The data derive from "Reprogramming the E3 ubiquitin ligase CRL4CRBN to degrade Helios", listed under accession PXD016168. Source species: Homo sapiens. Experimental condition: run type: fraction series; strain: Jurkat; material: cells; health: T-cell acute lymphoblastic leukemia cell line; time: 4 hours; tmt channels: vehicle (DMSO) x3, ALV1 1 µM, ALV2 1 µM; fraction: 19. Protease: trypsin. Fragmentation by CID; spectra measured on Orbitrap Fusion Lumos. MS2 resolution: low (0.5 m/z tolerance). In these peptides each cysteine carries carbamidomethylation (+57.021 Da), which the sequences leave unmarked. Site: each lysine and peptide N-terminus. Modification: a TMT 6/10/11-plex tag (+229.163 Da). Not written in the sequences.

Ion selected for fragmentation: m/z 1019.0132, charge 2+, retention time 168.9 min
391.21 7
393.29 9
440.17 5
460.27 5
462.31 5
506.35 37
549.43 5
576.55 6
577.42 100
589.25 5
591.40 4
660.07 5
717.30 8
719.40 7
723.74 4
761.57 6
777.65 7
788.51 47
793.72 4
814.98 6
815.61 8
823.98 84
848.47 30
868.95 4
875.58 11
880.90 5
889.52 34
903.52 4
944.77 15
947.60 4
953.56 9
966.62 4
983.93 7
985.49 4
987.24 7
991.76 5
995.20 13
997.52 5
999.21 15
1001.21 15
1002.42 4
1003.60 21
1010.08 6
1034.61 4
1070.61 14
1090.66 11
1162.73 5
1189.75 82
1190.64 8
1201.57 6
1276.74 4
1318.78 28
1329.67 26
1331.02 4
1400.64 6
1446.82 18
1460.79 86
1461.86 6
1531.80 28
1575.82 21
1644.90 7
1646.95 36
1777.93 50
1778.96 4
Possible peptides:
* YLAPSNQSVEQEAMQL (99%)
Chemical formula: C85[13C]4H142N21[15N]O30S; Precursor mass error: +1.5 ppm; Share of listed intensity explained: 62%; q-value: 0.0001; Protein match: GPN-loop GTPase 2 (GPN2, Q9H9Y4); Location: 295-310; Protein's organism: Homo sapiens; Neutral mass: 2036.012 Da
Ion assignments: b3 (577.42) | y13 (1460.79) | b9 (1189.75) | b14 (1777.93) | b2 (506.35) | b13 (1646.95) | y7 (848.47) | y14 (1531.80) | b10 (1318.78) | b7 (1003.60) | b12 (1575.82) | b11 (1446.82) | b6 (875.58) | b8 (1090.66) | b1 (393.29) | b9 13C (1190.64) | y3 (391.21) | y15 (1644.90) | y6 (719.40) | y13 13C (1461.86) | b5 (761.57) | parent-H2O++ (1010.08) | y10 (1162.73) | a3 (549.43) | y4 (462.31) | y8 (947.60) | y9 (1034.61) | b14 13C (1778.96) | y11 (1276.74) | y5 (591.40) | b7-H2O (985.49)